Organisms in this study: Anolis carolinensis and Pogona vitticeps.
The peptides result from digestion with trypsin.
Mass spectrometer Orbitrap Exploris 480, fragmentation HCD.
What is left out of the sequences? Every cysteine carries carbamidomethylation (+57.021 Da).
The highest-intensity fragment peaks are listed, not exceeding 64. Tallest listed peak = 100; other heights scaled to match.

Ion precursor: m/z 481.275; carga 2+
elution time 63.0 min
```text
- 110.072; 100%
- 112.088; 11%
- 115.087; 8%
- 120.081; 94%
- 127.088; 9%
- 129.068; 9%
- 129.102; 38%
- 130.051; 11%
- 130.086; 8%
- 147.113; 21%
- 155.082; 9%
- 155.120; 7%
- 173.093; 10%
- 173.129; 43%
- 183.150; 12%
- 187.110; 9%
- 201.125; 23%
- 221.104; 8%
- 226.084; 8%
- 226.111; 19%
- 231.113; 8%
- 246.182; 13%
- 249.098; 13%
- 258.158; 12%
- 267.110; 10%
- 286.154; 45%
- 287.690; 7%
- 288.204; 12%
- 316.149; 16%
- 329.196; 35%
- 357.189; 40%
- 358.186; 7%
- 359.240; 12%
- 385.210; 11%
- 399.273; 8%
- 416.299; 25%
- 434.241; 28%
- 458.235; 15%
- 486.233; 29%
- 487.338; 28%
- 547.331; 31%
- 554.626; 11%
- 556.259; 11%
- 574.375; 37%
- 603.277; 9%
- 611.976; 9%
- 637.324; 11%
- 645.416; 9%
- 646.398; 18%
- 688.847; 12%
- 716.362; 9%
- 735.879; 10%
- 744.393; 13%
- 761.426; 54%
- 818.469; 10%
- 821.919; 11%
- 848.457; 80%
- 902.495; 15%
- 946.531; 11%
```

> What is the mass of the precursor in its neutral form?
The expression (m/z − 1.00728) × 2 evaluates to 960.535 Da.

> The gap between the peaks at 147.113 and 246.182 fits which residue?
Gap 99.069: valine (V), residue mass 99.068.

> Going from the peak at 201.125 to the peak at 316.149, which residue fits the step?
The gap comes to 115.024. The residue that fits is aspartate (D), residue mass 115.027.

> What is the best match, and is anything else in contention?
LSDVLGMVK (0.99)

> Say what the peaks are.
848.457: y8; 761.426: y7; 173.129: a2; 129.102: y1-H2O; 547.331: y5; 434.241: y4; 201.125: b2; 147.113: y1; 646.398: y6; 316.149: b3; 744.393: y7-NH3; 246.182: y2; 385.210: int(DVLG); 716.362: b7; 130.086: y1-NH3

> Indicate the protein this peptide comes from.
calcium/calmodulin-dependent protein kinase (CAMK2B, A0A803T5S6, Anolis carolinensis), residues 454 to 462; number of other genes with the same peptide: 1.

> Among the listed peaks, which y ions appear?
y1, y2, y4, y5, y6, y7 and y8.

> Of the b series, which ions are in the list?
b2, b3 and b7.